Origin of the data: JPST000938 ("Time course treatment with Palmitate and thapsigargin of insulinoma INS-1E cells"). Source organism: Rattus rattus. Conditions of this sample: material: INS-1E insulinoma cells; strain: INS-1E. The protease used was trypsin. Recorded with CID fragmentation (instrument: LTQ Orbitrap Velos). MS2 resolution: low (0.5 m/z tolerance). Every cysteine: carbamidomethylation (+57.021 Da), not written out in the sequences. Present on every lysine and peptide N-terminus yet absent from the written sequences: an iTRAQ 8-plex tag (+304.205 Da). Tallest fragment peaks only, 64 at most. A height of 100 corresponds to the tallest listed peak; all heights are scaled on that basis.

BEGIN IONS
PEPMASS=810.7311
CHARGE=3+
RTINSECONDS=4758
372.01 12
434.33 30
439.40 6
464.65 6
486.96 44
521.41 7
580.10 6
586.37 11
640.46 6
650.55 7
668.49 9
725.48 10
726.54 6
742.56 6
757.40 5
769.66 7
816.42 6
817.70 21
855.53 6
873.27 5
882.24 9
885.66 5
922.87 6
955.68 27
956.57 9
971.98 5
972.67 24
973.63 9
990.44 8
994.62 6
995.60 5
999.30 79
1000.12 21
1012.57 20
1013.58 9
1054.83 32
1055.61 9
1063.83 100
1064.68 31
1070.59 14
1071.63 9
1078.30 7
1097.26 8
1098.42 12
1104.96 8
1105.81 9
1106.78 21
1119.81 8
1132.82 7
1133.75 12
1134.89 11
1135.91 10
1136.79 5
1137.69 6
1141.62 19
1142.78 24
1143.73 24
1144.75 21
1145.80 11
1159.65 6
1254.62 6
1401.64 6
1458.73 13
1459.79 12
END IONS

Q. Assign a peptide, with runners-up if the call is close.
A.
  ESFESQFLADTERFYTR [99%]

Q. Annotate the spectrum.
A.
- y5++, 372.01
- b1, 434.33
- y3, 439.40
- y7++, 486.96
- b2, 521.41
- y9++, 580.10
- y4, 586.37
- a3, 640.46
- b3-H2O, 650.55
- b3, 668.49
- y5-NH3, 725.48
- y5-NH3 iso1, 726.54
- y5, 742.56
- y13++, 817.70
- y14++, 882.24
- b13++, 922.87
- y15++, 955.68
- y7, 972.67
- y7 iso1, 973.63
- b6-H2O, 994.62
- y16++, 999.30
- b6, 1012.57
- b6 iso1, 1013.58
- y8-NH3, 1070.59
- y8-NH3 iso1, 1071.63
- b15++, 1078.30
- b16-H2O++, 1119.81
- b7-H2O or y9-NH3, 1141.62
- b7, 1159.65
- b10, 1458.73
- b10 iso1, 1459.79

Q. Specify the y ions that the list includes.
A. y3, y4, y5, y7, y9, y13, y14, y15 and y16.

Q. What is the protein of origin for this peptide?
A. Cullin-1 (Cul1, A0A8I5Y0H0, Rattus norvegicus), residues 230 to 246.